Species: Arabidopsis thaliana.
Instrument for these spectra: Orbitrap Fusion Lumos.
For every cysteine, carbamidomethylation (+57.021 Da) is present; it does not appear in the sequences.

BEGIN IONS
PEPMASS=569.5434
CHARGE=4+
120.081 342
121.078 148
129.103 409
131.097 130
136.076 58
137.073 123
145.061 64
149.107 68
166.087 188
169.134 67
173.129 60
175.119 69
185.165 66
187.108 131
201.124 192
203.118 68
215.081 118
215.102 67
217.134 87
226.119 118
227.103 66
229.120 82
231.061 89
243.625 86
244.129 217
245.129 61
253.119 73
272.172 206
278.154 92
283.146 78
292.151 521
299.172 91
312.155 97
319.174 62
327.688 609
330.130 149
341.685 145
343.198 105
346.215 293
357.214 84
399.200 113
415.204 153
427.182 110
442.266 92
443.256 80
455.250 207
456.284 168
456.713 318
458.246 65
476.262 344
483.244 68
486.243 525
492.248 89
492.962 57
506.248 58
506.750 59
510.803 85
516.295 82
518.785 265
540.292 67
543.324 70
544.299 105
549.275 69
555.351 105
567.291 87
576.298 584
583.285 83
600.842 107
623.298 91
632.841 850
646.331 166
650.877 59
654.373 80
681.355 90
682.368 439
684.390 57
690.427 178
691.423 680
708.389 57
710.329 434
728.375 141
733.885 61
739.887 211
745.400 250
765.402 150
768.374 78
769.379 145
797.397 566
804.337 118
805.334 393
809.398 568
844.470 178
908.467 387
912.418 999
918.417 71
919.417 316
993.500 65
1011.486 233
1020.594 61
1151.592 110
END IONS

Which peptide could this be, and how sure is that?
1. SGNRAPVDDVIDKVVSM[Oxidation]GFPR (99%)

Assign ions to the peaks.
120.08 (imm F); 145.06 (b2); 175.12 (y1); 187.11 (internal VS); 201.12 (internal ID-CO); 215.10 (internal VD); 217.13 (internal FP-CO); 229.12 (internal ID); 231.06 (internal DD); 243.63 (b5 2+); 244.13 (internal DK); 245.13 (internal FP); 272.17 (y2); 283.15 (b6-H2O 2+); 292.15 (b6 2+); 312.16 (y5 2+); 330.13 (internal VDD); 341.69 (b7 2+); 343.20 (internal DKV); 357.21 (internal IDK); 399.20 (b8 2+); 415.20 (b4); 427.18 (internal PVDD); 442.27 (internal DKVV); 455.25 (y12 3+); 456.28 (internal VIDK); 456.71 (b9 2+); 458.25 (y4-H2O); 476.26 (y4); 486.24 (b5); 506.25 (b10 2+); 506.75 (b10 2+ 13C); 518.79 (y9 2+); 544.30 (y10-CH4SO 2+); 567.29 (y10-H2O 2+); 576.30 (y10 2+); 600.84 (y11-CH4SO 2+); 623.30 (y5); 632.84 (y11 2+); 646.33 (y6-CH4SO); 654.37 (a7); 682.37 (b7); 710.33 (y6); 733.89 (b14 2+); 739.89 (y13 2+); 745.40 (y7-CH4SO); 797.40 (b8); 809.40 (y7); 844.47 (y8-CH4SO); 908.47 (y8); 912.42 (b9); 1011.49 (b10); 1151.59 (y10)

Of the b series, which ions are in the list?
b2, b4, b5, b6, b7, b8, b9, b10 and b14.

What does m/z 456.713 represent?
At m/z 456.713: b9 2+, corresponding to the first 9 residues (SGNRAPVDD), charge 2+.